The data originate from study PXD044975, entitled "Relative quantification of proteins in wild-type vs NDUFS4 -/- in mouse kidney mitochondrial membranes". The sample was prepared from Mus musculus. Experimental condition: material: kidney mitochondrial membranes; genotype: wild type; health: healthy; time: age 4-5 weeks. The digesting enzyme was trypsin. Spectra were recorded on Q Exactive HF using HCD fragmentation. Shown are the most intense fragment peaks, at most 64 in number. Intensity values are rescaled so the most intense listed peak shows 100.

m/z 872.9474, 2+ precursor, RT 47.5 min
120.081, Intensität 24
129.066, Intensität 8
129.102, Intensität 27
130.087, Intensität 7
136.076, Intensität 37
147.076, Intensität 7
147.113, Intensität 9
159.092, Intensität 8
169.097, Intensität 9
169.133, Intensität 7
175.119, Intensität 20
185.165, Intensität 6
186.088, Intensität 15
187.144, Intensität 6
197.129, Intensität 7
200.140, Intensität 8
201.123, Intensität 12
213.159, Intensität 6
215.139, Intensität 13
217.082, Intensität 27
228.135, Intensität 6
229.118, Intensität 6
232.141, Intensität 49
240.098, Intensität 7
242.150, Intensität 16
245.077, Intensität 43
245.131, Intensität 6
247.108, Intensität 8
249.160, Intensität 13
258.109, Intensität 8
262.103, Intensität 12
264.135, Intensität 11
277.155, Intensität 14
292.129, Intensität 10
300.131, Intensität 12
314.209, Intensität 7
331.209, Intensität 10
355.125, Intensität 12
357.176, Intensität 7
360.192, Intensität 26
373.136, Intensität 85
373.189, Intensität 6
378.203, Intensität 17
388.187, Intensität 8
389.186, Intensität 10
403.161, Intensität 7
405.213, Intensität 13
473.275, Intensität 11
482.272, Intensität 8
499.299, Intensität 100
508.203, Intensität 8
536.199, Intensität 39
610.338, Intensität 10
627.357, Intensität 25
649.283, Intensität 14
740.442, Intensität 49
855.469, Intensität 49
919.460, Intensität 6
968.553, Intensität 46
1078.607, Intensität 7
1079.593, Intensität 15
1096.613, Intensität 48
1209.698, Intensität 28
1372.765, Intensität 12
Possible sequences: {"DEQYLQLDIQPAVGR": "near certain"}
PTMs: none
Monoisotopic mass: 1743.8792 Da
Bonds covered: 12 of 14
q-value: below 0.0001
Organism: Mus musculus
Peptide ends: one end was not made by the enzyme
Peak labels:
y1: 175.119
y2: 232.141
y3: 331.209
y5: 499.299
y6: 627.357
y7: 740.442
y8: 855.469
y9: 968.553
y10: 1096.613
y11: 1209.698
y12: 1372.765
b2: 245.077
b3: 373.136
b4: 536.199
b5: 649.283
y5-17: 482.272
y10-18: 1078.607
y10-17: 1079.593
b3-18: 355.125
a2: 217.082
a4: 508.203
int. PA: 169.097
int. LD-28: 201.123
int. AVG: 228.135
int. LD: 229.118
int. EQ-18: 240.098
int. LQ: 242.150
int. YL-28: 249.160
int. EQ: 258.109
int. QY-28: 264.135
int. YL: 277.155
int. QY: 292.129
int. QLD: 357.176
int. QYL: 405.213
Y immonium: 136.076